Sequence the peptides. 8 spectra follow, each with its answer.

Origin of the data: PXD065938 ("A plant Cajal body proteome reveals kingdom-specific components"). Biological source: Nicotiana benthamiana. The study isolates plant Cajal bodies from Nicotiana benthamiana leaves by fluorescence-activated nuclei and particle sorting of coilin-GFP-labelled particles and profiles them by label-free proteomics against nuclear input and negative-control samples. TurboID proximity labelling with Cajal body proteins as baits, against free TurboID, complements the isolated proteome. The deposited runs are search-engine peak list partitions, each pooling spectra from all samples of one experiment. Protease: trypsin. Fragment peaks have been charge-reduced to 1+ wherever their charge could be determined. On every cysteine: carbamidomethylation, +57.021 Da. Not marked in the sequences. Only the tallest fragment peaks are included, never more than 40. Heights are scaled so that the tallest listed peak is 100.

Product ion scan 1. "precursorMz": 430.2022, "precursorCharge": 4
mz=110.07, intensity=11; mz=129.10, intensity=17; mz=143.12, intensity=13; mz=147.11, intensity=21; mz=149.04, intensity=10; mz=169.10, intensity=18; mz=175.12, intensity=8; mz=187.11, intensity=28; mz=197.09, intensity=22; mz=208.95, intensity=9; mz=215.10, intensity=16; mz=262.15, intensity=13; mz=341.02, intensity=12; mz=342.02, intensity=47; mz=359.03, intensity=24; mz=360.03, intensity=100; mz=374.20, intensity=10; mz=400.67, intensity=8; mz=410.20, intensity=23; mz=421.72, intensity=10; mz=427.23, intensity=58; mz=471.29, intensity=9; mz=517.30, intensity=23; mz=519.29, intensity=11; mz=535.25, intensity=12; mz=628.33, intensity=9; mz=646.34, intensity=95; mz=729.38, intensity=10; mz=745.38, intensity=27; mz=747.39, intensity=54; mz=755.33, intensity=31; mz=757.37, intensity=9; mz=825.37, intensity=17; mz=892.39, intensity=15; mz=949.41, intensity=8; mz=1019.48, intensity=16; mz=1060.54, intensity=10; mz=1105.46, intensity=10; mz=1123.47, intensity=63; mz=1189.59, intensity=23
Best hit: KPSNPASSGHGYGSESR - 99%
Peak annotations:
mz=110.07, intensity=11, ion=imm(H); mz=129.10, intensity=17, ion=none; mz=143.12, intensity=13, ion=none; mz=147.11, intensity=21, ion=none; mz=149.04, intensity=10, ion=none; mz=169.10, intensity=18, ion=none; mz=175.12, intensity=8, ion=y1; mz=187.11, intensity=28, ion=none; mz=197.09, intensity=22, ion=none; mz=208.95, intensity=9, ion=none; mz=215.10, intensity=16, ion=none; mz=262.15, intensity=13, ion=y2; mz=341.02, intensity=12, ion=none; mz=342.02, intensity=47, ion=none; mz=359.03, intensity=24, ion=none; mz=360.03, intensity=100, ion=none; mz=374.20, intensity=10, ion=none; mz=400.67, intensity=8, ion=none; mz=410.20, intensity=23, ion=b4-NH3; mz=421.72, intensity=10, ion=none; mz=427.23, intensity=58, ion=b4; mz=471.29, intensity=9, ion=none; mz=517.30, intensity=23, ion=none; mz=519.29, intensity=11, ion=none; mz=535.25, intensity=12, ion=y5; mz=628.33, intensity=9, ion=none; mz=646.34, intensity=95, ion=none; mz=729.38, intensity=10, ion=none; mz=745.38, intensity=27, ion=none; mz=747.39, intensity=54, ion=none; mz=755.33, intensity=31, ion=y7; mz=757.37, intensity=9, ion=none; mz=825.37, intensity=17, ion=none; mz=892.39, intensity=15, ion=y8; mz=949.41, intensity=8, ion=y9; mz=1019.48, intensity=16, ion=none; mz=1060.54, intensity=10, ion=none; mz=1105.46, intensity=10, ion=y11-H2O; mz=1123.47, intensity=63, ion=y11; mz=1189.59, intensity=23, ion=none

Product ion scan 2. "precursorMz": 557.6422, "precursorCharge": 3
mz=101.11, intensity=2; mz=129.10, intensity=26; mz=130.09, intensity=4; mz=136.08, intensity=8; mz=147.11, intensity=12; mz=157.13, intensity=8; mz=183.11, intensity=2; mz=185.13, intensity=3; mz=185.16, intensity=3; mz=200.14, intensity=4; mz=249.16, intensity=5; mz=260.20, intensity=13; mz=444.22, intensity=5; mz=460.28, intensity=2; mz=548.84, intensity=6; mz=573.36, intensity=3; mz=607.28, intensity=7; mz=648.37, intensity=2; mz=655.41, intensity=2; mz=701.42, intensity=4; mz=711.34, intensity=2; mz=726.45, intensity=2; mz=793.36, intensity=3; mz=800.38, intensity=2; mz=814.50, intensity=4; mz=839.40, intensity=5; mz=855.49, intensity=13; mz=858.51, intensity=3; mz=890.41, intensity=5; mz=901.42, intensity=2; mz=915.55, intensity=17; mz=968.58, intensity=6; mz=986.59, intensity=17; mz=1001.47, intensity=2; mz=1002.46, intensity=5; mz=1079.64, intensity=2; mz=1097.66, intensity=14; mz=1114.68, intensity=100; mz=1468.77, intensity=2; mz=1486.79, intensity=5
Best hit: AIEANEGKPLPLYQK - 90%
Peak annotations:
mz=101.11, intensity=2, ion=imm(K); mz=129.10, intensity=26, ion=y1-H2O; mz=130.09, intensity=4, ion=y1-NH3; mz=136.08, intensity=8, ion=imm(Y); mz=147.11, intensity=12, ion=y1; mz=157.13, intensity=8, ion=a2; mz=183.11, intensity=2, ion=none; mz=185.13, intensity=3, ion=b2; mz=185.16, intensity=3, ion=none; mz=200.14, intensity=4, ion=none; mz=249.16, intensity=5, ion=none; mz=260.20, intensity=13, ion=none; mz=444.22, intensity=5, ion=none; mz=460.28, intensity=2, ion=none; mz=548.84, intensity=6, ion=none; mz=573.36, intensity=3, ion=none; mz=607.28, intensity=7, ion=none; mz=648.37, intensity=2, ion=y5; mz=655.41, intensity=2, ion=none; mz=701.42, intensity=4, ion=none; mz=711.34, intensity=2, ion=none; mz=726.45, intensity=2, ion=none; mz=793.36, intensity=3, ion=none; mz=800.38, intensity=2, ion=none; mz=814.50, intensity=4, ion=none; mz=839.40, intensity=5, ion=none; mz=855.49, intensity=13, ion=none; mz=858.51, intensity=3, ion=y7; mz=890.41, intensity=5, ion=none; mz=901.42, intensity=2, ion=none; mz=915.55, intensity=17, ion=none; mz=968.58, intensity=6, ion=none; mz=986.59, intensity=17, ion=none; mz=1001.47, intensity=2, ion=none; mz=1002.46, intensity=5, ion=none; mz=1079.64, intensity=2, ion=none; mz=1097.66, intensity=14, ion=none; mz=1114.68, intensity=100, ion=none; mz=1468.77, intensity=2, ion=y13-H2O; mz=1486.79, intensity=5, ion=y13

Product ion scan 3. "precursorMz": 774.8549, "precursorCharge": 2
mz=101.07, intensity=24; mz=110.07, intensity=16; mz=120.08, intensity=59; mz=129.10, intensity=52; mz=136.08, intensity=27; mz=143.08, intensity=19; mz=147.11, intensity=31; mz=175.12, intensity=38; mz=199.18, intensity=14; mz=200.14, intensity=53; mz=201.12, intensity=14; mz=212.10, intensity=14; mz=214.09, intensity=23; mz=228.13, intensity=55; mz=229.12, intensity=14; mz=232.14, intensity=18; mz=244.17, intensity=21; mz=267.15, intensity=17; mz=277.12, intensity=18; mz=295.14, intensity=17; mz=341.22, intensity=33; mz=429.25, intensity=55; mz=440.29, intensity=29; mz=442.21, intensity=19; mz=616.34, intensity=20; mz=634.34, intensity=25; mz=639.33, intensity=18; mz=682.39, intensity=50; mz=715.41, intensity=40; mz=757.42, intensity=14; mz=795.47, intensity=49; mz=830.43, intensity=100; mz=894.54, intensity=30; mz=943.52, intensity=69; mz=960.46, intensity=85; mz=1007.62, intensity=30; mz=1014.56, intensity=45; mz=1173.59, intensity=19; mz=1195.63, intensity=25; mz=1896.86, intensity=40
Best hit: FFFM[Oxidation]PNDPTSTTK - 90%
Peak annotations:
mz=101.07, intensity=24, ion=none; mz=110.07, intensity=16, ion=none; mz=120.08, intensity=59, ion=imm(F); mz=129.10, intensity=52, ion=y1-H2O; mz=136.08, intensity=27, ion=none; mz=143.08, intensity=19, ion=none; mz=147.11, intensity=31, ion=y1; mz=175.12, intensity=38, ion=none; mz=199.18, intensity=14, ion=none; mz=200.14, intensity=53, ion=none; mz=201.12, intensity=14, ion=none; mz=212.10, intensity=14, ion=none; mz=214.09, intensity=23, ion=none; mz=228.13, intensity=55, ion=none; mz=229.12, intensity=14, ion=none; mz=232.14, intensity=18, ion=none; mz=244.17, intensity=21, ion=none; mz=267.15, intensity=17, ion=a2; mz=277.12, intensity=18, ion=none; mz=295.14, intensity=17, ion=b2; mz=341.22, intensity=33, ion=none; mz=429.25, intensity=55, ion=none; mz=440.29, intensity=29, ion=none; mz=442.21, intensity=19, ion=b3; mz=616.34, intensity=20, ion=none; mz=634.34, intensity=25, ion=y6; mz=639.33, intensity=18, ion=none; mz=682.39, intensity=50, ion=none; mz=715.41, intensity=40, ion=none; mz=757.42, intensity=14, ion=none; mz=795.47, intensity=49, ion=none; mz=830.43, intensity=100, ion=none; mz=894.54, intensity=30, ion=none; mz=943.52, intensity=69, ion=none; mz=960.46, intensity=85, ion=y9; mz=1007.62, intensity=30, ion=none; mz=1014.56, intensity=45, ion=none; mz=1173.59, intensity=19, ion=none; mz=1195.63, intensity=25, ion=none; mz=1896.86, intensity=40, ion=none

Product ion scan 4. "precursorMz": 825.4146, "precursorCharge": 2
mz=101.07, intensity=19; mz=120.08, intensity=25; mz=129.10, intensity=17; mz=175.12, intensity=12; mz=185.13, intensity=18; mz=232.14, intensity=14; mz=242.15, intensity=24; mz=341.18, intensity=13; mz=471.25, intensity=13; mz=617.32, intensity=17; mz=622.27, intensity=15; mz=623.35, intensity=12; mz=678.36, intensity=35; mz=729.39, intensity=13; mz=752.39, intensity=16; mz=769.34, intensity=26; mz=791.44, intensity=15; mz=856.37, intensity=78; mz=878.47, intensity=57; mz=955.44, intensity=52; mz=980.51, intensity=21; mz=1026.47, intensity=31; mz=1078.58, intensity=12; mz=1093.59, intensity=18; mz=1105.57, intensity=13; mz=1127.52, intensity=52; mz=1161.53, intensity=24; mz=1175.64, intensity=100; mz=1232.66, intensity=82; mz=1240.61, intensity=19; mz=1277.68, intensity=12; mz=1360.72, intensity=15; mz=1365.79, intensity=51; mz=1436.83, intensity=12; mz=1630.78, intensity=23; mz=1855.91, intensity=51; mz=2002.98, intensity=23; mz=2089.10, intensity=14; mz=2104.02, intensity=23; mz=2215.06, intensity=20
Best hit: DSSGAGPSLSLGFEIGR - 90%
Peak annotations:
mz=101.07, intensity=19, ion=none; mz=120.08, intensity=25, ion=imm(F); mz=129.10, intensity=17, ion=none; mz=175.12, intensity=12, ion=y1; mz=185.13, intensity=18, ion=none; mz=232.14, intensity=14, ion=y2; mz=242.15, intensity=24, ion=none; mz=341.18, intensity=13, ion=none; mz=471.25, intensity=13, ion=none; mz=617.32, intensity=17, ion=none; mz=622.27, intensity=15, ion=none; mz=623.35, intensity=12, ion=none; mz=678.36, intensity=35, ion=y6; mz=729.39, intensity=13, ion=none; mz=752.39, intensity=16, ion=none; mz=769.34, intensity=26, ion=none; mz=791.44, intensity=15, ion=y7; mz=856.37, intensity=78, ion=none; mz=878.47, intensity=57, ion=y8; mz=955.44, intensity=52, ion=none; mz=980.51, intensity=21, ion=none; mz=1026.47, intensity=31, ion=none; mz=1078.58, intensity=12, ion=y10; mz=1093.59, intensity=18, ion=none; mz=1105.57, intensity=13, ion=none; mz=1127.52, intensity=52, ion=none; mz=1161.53, intensity=24, ion=none; mz=1175.64, intensity=100, ion=y11; mz=1232.66, intensity=82, ion=y12; mz=1240.61, intensity=19, ion=none; mz=1277.68, intensity=12, ion=none; mz=1360.72, intensity=15, ion=y14; mz=1365.79, intensity=51, ion=none; mz=1436.83, intensity=12, ion=none; mz=1630.78, intensity=23, ion=none; mz=1855.91, intensity=51, ion=none; mz=2002.98, intensity=23, ion=none; mz=2089.10, intensity=14, ion=none; mz=2104.02, intensity=23, ion=none; mz=2215.06, intensity=20, ion=none

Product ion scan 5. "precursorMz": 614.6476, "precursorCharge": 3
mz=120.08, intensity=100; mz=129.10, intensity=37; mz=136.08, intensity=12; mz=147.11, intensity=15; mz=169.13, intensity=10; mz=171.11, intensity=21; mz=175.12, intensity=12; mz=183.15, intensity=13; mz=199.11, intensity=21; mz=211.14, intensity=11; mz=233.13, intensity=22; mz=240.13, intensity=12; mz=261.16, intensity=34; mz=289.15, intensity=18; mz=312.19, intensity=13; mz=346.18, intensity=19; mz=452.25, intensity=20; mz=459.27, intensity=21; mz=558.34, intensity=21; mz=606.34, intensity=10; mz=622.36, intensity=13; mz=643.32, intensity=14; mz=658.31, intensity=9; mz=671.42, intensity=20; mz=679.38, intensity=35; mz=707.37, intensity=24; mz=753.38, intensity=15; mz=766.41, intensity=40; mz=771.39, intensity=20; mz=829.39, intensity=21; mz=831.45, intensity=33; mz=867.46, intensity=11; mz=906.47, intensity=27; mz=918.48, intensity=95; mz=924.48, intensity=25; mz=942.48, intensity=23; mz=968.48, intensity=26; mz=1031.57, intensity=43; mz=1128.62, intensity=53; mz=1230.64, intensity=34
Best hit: EKVEDGIFGTSGGIGFTK - 99%
Peak annotations:
mz=120.08, intensity=100, ion=imm(F); mz=129.10, intensity=37, ion=y1-H2O; mz=136.08, intensity=12, ion=none; mz=147.11, intensity=15, ion=y1; mz=169.13, intensity=10, ion=none; mz=171.11, intensity=21, ion=none; mz=175.12, intensity=12, ion=none; mz=183.15, intensity=13, ion=none; mz=199.11, intensity=21, ion=none; mz=211.14, intensity=11, ion=none; mz=233.13, intensity=22, ion=none; mz=240.13, intensity=12, ion=b2-H2O; mz=261.16, intensity=34, ion=none; mz=289.15, intensity=18, ion=none; mz=312.19, intensity=13, ion=none; mz=346.18, intensity=19, ion=none; mz=452.25, intensity=20, ion=y4; mz=459.27, intensity=21, ion=none; mz=558.34, intensity=21, ion=none; mz=606.34, intensity=10, ion=none; mz=622.36, intensity=13, ion=y6; mz=643.32, intensity=14, ion=none; mz=658.31, intensity=9, ion=b6; mz=671.42, intensity=20, ion=none; mz=679.38, intensity=35, ion=y7; mz=707.37, intensity=24, ion=none; mz=753.38, intensity=15, ion=b7-H2O; mz=766.41, intensity=40, ion=y8; mz=771.39, intensity=20, ion=b7; mz=829.39, intensity=21, ion=none; mz=831.45, intensity=33, ion=none; mz=867.46, intensity=11, ion=y9; mz=906.47, intensity=27, ion=y10-H2O; mz=918.48, intensity=95, ion=none; mz=924.48, intensity=25, ion=y10; mz=942.48, intensity=23, ion=none; mz=968.48, intensity=26, ion=none; mz=1031.57, intensity=43, ion=none; mz=1128.62, intensity=53, ion=none; mz=1230.64, intensity=34, ion=none

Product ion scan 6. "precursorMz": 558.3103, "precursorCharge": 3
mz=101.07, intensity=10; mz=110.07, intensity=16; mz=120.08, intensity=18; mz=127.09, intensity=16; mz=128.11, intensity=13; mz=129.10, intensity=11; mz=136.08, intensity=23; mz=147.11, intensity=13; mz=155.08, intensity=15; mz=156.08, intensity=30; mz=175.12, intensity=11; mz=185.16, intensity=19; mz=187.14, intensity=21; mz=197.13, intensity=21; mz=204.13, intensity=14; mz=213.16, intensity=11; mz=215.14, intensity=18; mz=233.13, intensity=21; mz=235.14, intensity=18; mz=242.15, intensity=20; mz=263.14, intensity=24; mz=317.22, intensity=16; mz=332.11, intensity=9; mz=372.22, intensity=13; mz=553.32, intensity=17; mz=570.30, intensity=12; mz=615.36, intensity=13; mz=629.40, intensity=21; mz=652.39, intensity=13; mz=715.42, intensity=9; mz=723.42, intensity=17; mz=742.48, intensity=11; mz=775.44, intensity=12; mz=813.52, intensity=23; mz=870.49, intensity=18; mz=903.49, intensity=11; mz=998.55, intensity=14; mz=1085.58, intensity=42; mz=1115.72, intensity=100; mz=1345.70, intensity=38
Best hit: ITIPYSGAFAVIQHR - 99%
Peak annotations:
mz=101.07, intensity=10, ion=imm(Q); mz=110.07, intensity=16, ion=imm(H); mz=120.08, intensity=18, ion=imm(F); mz=127.09, intensity=16, ion=none; mz=128.11, intensity=13, ion=none; mz=129.10, intensity=11, ion=none; mz=136.08, intensity=23, ion=imm(Y); mz=147.11, intensity=13, ion=none; mz=155.08, intensity=15, ion=none; mz=156.08, intensity=30, ion=none; mz=175.12, intensity=11, ion=y1; mz=185.16, intensity=19, ion=none; mz=187.14, intensity=21, ion=a2; mz=197.13, intensity=21, ion=b2-H2O; mz=204.13, intensity=14, ion=none; mz=213.16, intensity=11, ion=none; mz=215.14, intensity=18, ion=b2; mz=233.13, intensity=21, ion=none; mz=235.14, intensity=18, ion=none; mz=242.15, intensity=20, ion=none; mz=263.14, intensity=24, ion=none; mz=317.22, intensity=16, ion=none; mz=332.11, intensity=9, ion=none; mz=372.22, intensity=13, ion=none; mz=553.32, intensity=17, ion=y4; mz=570.30, intensity=12, ion=none; mz=615.36, intensity=13, ion=none; mz=629.40, intensity=21, ion=none; mz=652.39, intensity=13, ion=y5; mz=715.42, intensity=9, ion=none; mz=723.42, intensity=17, ion=y6; mz=742.48, intensity=11, ion=none; mz=775.44, intensity=12, ion=none; mz=813.52, intensity=23, ion=none; mz=870.49, intensity=18, ion=y7; mz=903.49, intensity=11, ion=none; mz=998.55, intensity=14, ion=y9; mz=1085.58, intensity=42, ion=y10; mz=1115.72, intensity=100, ion=none; mz=1345.70, intensity=38, ion=y12

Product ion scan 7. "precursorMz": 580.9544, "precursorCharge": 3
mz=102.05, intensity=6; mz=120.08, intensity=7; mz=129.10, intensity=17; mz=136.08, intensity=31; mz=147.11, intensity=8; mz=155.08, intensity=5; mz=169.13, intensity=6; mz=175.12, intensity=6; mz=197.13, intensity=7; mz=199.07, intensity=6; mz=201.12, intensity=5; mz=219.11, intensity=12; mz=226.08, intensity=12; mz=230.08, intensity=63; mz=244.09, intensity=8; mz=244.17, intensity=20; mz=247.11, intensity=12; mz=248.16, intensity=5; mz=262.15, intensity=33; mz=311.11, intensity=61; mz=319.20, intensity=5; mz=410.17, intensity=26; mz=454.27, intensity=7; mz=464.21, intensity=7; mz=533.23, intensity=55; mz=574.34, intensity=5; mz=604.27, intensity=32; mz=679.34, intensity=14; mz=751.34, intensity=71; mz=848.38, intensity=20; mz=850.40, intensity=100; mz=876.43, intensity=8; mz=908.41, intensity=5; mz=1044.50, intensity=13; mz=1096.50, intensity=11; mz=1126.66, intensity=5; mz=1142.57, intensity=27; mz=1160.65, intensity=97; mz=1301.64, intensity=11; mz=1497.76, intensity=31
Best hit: ENPVKEPVSCEDIPK - 90%
Peak annotations:
mz=102.05, intensity=6, ion=a1; mz=120.08, intensity=7, ion=none; mz=129.10, intensity=17, ion=y1-H2O; mz=136.08, intensity=31, ion=none; mz=147.11, intensity=8, ion=y1; mz=155.08, intensity=5, ion=none; mz=169.13, intensity=6, ion=none; mz=175.12, intensity=6, ion=none; mz=197.13, intensity=7, ion=none; mz=199.07, intensity=6, ion=none; mz=201.12, intensity=5, ion=none; mz=219.11, intensity=12, ion=none; mz=226.08, intensity=12, ion=b2-H2O; mz=230.08, intensity=63, ion=none; mz=244.09, intensity=8, ion=b2; mz=244.17, intensity=20, ion=y2; mz=247.11, intensity=12, ion=none; mz=248.16, intensity=5, ion=none; mz=262.15, intensity=33, ion=none; mz=311.11, intensity=61, ion=none; mz=319.20, intensity=5, ion=none; mz=410.17, intensity=26, ion=none; mz=454.27, intensity=7, ion=y4-H2O; mz=464.21, intensity=7, ion=none; mz=533.23, intensity=55, ion=none; mz=574.34, intensity=5, ion=none; mz=604.27, intensity=32, ion=none; mz=679.34, intensity=14, ion=b6-H2O; mz=751.34, intensity=71, ion=none; mz=848.38, intensity=20, ion=y7; mz=850.40, intensity=100, ion=none; mz=876.43, intensity=8, ion=none; mz=908.41, intensity=5, ion=none; mz=1044.50, intensity=13, ion=y9; mz=1096.50, intensity=11, ion=none; mz=1126.66, intensity=5, ion=none; mz=1142.57, intensity=27, ion=none; mz=1160.65, intensity=97, ion=none; mz=1301.64, intensity=11, ion=y11; mz=1497.76, intensity=31, ion=y13

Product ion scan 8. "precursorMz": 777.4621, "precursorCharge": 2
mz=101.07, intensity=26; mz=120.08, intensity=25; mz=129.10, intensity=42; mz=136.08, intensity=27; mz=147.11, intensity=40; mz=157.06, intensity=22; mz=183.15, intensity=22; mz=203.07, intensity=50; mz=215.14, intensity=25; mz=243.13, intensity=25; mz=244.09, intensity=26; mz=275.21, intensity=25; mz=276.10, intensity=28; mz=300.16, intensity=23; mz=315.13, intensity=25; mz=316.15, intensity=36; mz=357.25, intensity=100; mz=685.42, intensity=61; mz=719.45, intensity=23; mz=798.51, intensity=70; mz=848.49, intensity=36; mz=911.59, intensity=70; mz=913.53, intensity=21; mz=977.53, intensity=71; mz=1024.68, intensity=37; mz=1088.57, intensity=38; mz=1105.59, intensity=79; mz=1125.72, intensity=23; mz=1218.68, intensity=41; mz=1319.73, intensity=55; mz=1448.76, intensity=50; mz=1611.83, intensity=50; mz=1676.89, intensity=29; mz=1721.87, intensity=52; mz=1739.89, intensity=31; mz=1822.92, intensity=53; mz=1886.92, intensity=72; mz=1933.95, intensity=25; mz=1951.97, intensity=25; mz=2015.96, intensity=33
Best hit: LADETLLLSQIPLK - 99%
Peak annotations:
mz=101.07, intensity=26, ion=imm(Q); mz=120.08, intensity=25, ion=none; mz=129.10, intensity=42, ion=y1-H2O; mz=136.08, intensity=27, ion=none; mz=147.11, intensity=40, ion=y1; mz=157.06, intensity=22, ion=none; mz=183.15, intensity=22, ion=none; mz=203.07, intensity=50, ion=none; mz=215.14, intensity=25, ion=none; mz=243.13, intensity=25, ion=none; mz=244.09, intensity=26, ion=none; mz=275.21, intensity=25, ion=none; mz=276.10, intensity=28, ion=none; mz=300.16, intensity=23, ion=b3; mz=315.13, intensity=25, ion=none; mz=316.15, intensity=36, ion=none; mz=357.25, intensity=100, ion=y3; mz=685.42, intensity=61, ion=y6; mz=719.45, intensity=23, ion=none; mz=798.51, intensity=70, ion=y7; mz=848.49, intensity=36, ion=none; mz=911.59, intensity=70, ion=y8; mz=913.53, intensity=21, ion=none; mz=977.53, intensity=71, ion=none; mz=1024.68, intensity=37, ion=y9; mz=1088.57, intensity=38, ion=none; mz=1105.59, intensity=79, ion=none; mz=1125.72, intensity=23, ion=y10; mz=1218.68, intensity=41, ion=none; mz=1319.73, intensity=55, ion=none; mz=1448.76, intensity=50, ion=none; mz=1611.83, intensity=50, ion=none; mz=1676.89, intensity=29, ion=none; mz=1721.87, intensity=52, ion=none; mz=1739.89, intensity=31, ion=none; mz=1822.92, intensity=53, ion=none; mz=1886.92, intensity=72, ion=none; mz=1933.95, intensity=25, ion=none; mz=1951.97, intensity=25, ion=none; mz=2015.96, intensity=33, ion=none